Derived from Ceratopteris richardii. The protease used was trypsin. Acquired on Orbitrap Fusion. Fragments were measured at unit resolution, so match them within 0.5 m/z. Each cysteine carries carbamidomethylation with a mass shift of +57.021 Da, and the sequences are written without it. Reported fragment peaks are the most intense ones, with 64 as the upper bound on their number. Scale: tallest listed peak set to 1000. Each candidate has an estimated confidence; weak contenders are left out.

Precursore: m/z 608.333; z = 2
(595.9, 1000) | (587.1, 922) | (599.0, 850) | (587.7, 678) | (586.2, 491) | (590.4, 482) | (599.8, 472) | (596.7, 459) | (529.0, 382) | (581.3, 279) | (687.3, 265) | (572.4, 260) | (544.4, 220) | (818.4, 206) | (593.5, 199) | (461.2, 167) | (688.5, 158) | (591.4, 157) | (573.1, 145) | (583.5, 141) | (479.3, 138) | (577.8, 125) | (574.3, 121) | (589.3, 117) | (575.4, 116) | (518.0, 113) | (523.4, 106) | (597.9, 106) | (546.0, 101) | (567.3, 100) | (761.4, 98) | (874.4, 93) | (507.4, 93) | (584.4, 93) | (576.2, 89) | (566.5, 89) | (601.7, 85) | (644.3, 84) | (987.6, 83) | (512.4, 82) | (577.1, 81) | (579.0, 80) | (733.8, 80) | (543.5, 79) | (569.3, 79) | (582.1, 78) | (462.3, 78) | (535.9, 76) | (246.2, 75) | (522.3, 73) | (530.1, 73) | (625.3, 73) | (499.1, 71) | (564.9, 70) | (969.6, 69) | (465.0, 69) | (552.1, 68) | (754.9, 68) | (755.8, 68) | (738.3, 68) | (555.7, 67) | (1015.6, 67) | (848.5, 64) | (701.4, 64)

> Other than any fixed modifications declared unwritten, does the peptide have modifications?
No, none.

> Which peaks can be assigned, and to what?
y4 at 461.2; b5 at 529.0; b5+i at 530.1; precursor-H2O²⁺ at 599.0; b6-NH3 at 625.3; y6 at 687.3; b7-NH3 at 738.3; y9-H2O at 969.6; y9 at 987.6

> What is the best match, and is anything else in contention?
LDSNVLIDAQK, 98%

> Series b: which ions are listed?
b5.